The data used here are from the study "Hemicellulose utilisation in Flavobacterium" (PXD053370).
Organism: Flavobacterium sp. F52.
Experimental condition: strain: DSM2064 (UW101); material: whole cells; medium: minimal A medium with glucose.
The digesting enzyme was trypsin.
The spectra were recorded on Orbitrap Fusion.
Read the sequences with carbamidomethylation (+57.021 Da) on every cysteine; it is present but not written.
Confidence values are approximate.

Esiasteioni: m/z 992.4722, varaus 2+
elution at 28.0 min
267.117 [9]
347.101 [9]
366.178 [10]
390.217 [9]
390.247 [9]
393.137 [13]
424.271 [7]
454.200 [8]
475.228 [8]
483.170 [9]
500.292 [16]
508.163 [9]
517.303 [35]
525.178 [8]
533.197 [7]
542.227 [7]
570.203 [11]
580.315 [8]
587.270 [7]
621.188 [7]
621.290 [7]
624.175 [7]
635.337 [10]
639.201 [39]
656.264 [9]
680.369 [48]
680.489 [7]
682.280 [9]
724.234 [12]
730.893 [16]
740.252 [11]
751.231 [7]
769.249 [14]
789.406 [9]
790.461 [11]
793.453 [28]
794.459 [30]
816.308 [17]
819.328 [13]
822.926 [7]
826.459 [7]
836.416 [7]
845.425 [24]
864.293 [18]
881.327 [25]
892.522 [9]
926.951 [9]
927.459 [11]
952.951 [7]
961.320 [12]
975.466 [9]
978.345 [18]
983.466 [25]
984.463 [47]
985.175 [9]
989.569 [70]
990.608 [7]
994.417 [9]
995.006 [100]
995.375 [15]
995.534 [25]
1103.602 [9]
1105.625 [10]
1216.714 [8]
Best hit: MYNDDELNPVLYQNKK 99%
Precursor error: -5.5 ppm
Cleavages seen: 11 of 15
Protein match: DUF4254 domain-containing protein (BB050_01565, A0AAC9D1H2)
Residues: 186-201
Order not fixed by the main ion series: N3-D4, Q13-K16
Fragment annotation:
267.12  a2
393.14  int. YND
500.29  y4-NH3
508.16  int. YNDD
517.30  y4
621.19  b5-H2O
639.20  b5
680.37  y5
730.89  y12²⁺
751.23  b6-NH3
793.45  y6
836.42  y14-H2O²⁺
845.43  y14²⁺
864.29  b7-NH3
881.33  b7
892.52  y7
926.95  y15²⁺
927.46  y15²⁺ 13C
978.35  b8-NH3
983.47  prec-H2O²⁺
989.57  y8
995.38  b8
1103.60  y9
1216.71  y10